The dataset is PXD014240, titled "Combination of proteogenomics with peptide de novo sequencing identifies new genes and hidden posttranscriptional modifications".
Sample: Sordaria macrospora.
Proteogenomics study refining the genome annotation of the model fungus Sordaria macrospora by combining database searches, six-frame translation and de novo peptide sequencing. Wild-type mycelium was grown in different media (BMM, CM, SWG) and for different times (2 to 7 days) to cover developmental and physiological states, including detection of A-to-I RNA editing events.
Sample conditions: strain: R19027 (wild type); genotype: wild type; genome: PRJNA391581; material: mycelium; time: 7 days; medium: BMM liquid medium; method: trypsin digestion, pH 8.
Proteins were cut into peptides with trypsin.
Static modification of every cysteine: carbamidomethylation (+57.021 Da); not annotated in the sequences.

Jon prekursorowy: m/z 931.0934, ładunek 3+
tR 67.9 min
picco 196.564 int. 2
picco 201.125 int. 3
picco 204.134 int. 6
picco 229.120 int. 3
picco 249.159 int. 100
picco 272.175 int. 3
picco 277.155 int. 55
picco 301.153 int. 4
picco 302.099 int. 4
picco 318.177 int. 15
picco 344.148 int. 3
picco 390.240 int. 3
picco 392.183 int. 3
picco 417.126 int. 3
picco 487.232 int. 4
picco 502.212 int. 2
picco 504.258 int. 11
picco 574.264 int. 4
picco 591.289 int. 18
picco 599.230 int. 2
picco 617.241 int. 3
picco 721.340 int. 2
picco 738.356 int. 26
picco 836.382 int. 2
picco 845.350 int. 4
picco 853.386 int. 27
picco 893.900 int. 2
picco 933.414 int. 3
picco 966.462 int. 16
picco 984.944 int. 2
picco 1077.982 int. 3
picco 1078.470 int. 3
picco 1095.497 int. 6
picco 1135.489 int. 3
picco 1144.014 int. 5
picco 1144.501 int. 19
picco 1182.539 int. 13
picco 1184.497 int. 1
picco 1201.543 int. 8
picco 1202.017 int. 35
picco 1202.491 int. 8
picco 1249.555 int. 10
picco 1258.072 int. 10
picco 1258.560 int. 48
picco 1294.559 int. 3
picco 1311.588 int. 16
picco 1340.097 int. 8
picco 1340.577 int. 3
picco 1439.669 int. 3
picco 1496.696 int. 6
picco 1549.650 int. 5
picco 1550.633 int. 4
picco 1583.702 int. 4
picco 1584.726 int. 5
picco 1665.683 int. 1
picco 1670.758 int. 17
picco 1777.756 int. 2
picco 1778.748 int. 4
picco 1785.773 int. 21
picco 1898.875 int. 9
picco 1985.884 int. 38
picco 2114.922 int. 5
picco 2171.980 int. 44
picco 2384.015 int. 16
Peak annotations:
- y2 +GK, 204.13
- y3 +N, 318.18
- y4 +W, 504.26
- y5 +S, 591.29
- y6 +F, 738.36
- y7 +D, 853.39
- y8 +I, 966.46
- y9 +E, 1095.50
- y10 +S, 1182.54
- y11 +E, 1311.59
- y12 +K, 1439.67
- y13 +G, 1496.70
- y14 +S, 1583.70
- y15 +S, 1670.76
- y16 +D, 1785.77
- y17 +L, 1898.88
- y18 +S, 1985.88
- y19 +E, 2114.92
- y20 +G, 2171.98
- y21++ +D, 1144.01
- y23++ +LD, 1258.07
- b2 +LY, 277.16
- b3 +L, 390.24
- b21++, 1144.50
- b23++ +WN, 1294.56
- y3-NH3, 301.15
- y4-NH3, 487.23
- y5-NH3, 574.26
- y6-NH3, 721.34
- y9-NH3, 1078.47
- y18-NH3++, 984.94
- y20-NH3++, 1077.98
- y22-H2O, 2384.02
- y23-NH3++, 1249.56
- b21-H2O++, 1135.49
- a2, 249.16
- internal SL, 201.13
- internal LD, 229.12
- internal DGE, 302.10
- internal LDD, 344.15
- internal YLD, 392.18
- internal DDGE, 417.13
Likeliest peptide: LYLDDGESLDSSGKESEIDFSWNGK
Match confidence: 0.99
Next best: -
PTMs: none
Formula: C121H179N29O47
Mass error: +2.7 ppm
Cleavages seen: 22 of 24
Stretches of unproven order: L1-Y2, G24-K25